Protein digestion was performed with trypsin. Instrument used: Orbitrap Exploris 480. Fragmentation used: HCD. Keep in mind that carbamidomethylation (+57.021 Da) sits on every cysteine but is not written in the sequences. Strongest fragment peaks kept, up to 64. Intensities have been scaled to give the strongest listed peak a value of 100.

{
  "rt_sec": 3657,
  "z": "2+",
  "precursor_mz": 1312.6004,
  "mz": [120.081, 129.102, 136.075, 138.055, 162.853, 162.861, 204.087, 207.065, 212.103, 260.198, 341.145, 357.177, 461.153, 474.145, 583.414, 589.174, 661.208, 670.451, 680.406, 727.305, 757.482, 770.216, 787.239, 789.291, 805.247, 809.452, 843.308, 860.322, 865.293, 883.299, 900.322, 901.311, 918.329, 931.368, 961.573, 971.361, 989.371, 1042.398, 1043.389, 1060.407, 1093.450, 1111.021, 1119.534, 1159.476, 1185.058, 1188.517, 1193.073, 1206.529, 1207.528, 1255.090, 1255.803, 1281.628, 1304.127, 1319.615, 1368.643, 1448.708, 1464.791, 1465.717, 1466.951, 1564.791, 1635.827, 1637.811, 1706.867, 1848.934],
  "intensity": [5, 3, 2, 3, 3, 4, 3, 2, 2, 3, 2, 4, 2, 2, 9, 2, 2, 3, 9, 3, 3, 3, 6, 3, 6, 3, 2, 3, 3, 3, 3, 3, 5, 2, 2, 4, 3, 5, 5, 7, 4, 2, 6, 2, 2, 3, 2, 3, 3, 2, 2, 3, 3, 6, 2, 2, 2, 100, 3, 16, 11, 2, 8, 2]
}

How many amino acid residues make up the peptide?
The peptide is 24 residues long.

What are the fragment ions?
260.198 y2 +IK; 583.414 y5 +PLL; 670.451 y6 +S; 757.482 y7 +S; 961.573 y9 +GF; 1281.628 y11 +CC; 1465.717 y13 +PS; 1564.791 y14 +V; 1635.827 y15 +A; 1706.867 y16 +A; 461.153 b4; 805.247 b7 +NDD; 918.329 b8 +L; 989.371 b9 +A; 1060.407 b10 +A; 1159.476 b11 +V; 129.102 y1-H2O; 787.239 b7-H2O; 900.322 b8-H2O; 901.311 b8-NH3; 971.361 b9-H2O; 1042.398 b10-H2O; 1043.389 b10-NH3; 474.145 internal DEND; 120.081 immonium F

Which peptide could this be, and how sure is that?
- ESDENDDLAAVPSCCGFSSPLLIK (prob. 99%)

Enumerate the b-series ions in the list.
b4, b7, b8, b9, b10 and b11.